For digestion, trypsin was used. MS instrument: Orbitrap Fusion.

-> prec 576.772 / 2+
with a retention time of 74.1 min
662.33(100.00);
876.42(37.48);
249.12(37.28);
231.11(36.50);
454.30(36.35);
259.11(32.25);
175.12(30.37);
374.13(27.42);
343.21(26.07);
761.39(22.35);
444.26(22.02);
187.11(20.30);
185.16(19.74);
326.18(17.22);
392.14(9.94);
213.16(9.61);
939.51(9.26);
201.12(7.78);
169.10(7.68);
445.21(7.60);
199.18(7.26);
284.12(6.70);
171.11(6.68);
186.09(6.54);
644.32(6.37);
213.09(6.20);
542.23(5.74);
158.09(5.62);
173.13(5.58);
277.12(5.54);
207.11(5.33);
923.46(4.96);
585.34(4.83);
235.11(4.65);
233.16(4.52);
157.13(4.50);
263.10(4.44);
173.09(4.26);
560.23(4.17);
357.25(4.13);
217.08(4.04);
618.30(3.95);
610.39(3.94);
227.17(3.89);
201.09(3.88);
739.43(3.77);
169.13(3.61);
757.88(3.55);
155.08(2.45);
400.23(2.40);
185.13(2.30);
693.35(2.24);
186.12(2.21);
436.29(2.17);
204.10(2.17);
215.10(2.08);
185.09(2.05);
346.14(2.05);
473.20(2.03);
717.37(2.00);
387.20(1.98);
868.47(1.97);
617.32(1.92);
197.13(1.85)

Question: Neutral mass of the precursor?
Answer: Computed: 1151.529 Da. Method: (m/z − 1.00728) × 2.

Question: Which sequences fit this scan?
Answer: {"EFDVSMTPAR": "firm, 99%"}

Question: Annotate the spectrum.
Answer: 662.33 = y6 | 876.42 = y8 | 249.12 = a2 | 259.11 = b2-18 | 175.12 = y1 | 374.13 = b3-18 | 343.21 = y3 | 761.39 = y7 | 444.26 = y4 | 187.11 = internal VS | 326.18 = y3-17 | 392.14 = b3 | 169.10 = internal PA | 644.32 = y6-18 | 158.09 = y1-17 | 277.12 = b2 | 235.11 = internal FD-28 | 263.10 = internal FD | 560.23 = b5-18 | 215.10 = internal DV | 473.20 = b4-18

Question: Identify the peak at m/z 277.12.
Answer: The ion at m/z 277.12 is b2, corresponding to the first 2 residues (EF), charge 1+.

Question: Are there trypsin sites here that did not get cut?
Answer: None.

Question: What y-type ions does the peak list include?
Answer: y1, y3, y4, y6, y7 and y8.

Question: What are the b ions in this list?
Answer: b2 and b3.